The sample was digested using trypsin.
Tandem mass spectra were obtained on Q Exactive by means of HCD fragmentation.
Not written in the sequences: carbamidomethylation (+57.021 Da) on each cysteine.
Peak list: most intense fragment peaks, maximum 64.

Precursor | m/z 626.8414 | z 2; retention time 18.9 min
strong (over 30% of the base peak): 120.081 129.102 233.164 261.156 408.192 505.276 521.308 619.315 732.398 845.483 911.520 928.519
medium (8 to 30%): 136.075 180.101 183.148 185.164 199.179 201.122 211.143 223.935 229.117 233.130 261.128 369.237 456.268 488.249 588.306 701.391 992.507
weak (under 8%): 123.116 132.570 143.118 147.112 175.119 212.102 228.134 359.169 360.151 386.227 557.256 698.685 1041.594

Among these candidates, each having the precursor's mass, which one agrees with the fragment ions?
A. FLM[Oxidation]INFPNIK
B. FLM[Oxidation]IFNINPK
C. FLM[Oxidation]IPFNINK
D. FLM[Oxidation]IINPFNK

FLM[Oxidation]IINPFNK, choice D. b and y ions matched in the spectrum: 6 for A, 6 for B, 6 for C and 8 for D.

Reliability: very high
Ion assignments:
* 120.081 = imm F
* 129.102 = y1-H2O
* 147.112 = y1
* 212.102 = int NP
* 228.134 = int IN
* 233.164 = a2
* 261.156 = b2
* 359.169 = int NPF
* 408.192 = b3
* 488.249 = y4-NH3
* 505.276 = y4
* 619.315 = y5
* 732.398 = y6
* 845.483 = y7
* 928.519 = y8-CH4SO
* 992.507 = y8